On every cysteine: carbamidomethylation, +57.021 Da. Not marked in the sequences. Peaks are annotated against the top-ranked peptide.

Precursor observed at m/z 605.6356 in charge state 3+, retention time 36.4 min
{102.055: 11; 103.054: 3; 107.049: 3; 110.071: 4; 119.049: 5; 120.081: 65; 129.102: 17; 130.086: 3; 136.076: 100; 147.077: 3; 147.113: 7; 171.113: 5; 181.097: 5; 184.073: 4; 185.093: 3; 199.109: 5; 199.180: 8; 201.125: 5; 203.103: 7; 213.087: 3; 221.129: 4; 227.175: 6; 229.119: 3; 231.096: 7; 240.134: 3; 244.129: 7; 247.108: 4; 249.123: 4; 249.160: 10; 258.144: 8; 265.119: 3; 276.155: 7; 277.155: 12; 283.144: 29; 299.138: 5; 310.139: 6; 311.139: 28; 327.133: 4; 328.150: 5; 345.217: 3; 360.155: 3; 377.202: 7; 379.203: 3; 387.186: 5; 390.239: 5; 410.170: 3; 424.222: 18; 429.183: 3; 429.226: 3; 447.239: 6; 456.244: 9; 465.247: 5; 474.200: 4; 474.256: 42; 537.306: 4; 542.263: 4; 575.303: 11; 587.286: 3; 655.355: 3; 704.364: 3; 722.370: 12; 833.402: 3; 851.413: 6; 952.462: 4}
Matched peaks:
- 147.113: y1 +K
- 276.155: y2 +E
- 377.202: y3 +T
- 474.256: y4 +P
- 575.303: y5 +T
- 722.370: y6 +F
- 851.413: y7 +E
- 952.462: y8 +T
- 311.139: b2 +FY
- 424.222: b3 +L
- 537.306: b4 +L
- 129.102: y1-18
- 130.086: y1-17
- 258.144: y2-18
- 456.244: y4-18
- 229.119: y4-17^2
- 704.364: y6-18
- 833.402: y7-18
- 283.144: a2
- 171.113: internal TP-28
- 181.097: internal TP-18
- 199.109: internal TP
- 199.180: internal LL-28
- 203.103: internal TE-28
- 213.087: internal TE-18
- 221.129: internal FT-28
- 227.175: internal LL
- 231.096: internal TE
- 247.108: internal YT-18
- 249.123: internal FT
- 249.160: internal YL-28
- 265.119: internal YT
- 277.155: internal YL
- 299.138: internal YY-28
- 310.139: internal PTE-18
- 327.133: internal YY
- 328.150: internal PTE
- 390.239: internal YLL
- 102.055: imm E
- 120.081: imm F
- 136.076: imm Y
Potential peptides: {"FYLLYYTEFTPTEK": "99%"}
Modifications: none
Formula: C90H123N15O25
Precursor error: +1.9 ppm
Taxon: Homo sapiens
Neutral mass: 1813.885 Da
Stretches of unproven order: F1-Y2

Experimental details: The sample is from Homo sapiens. The sample: strain: EBV-transformed B-lymphoblastoid cell line; material: cells; medium: RPMI with 10% fetal calf serum; extract: HLA-DQ bound peptides, anti-DQ affinity purification and acid elution; method: nano-LC C18, Q Exactive data-dependent acquisition, positive mode. Fragmented by HCD.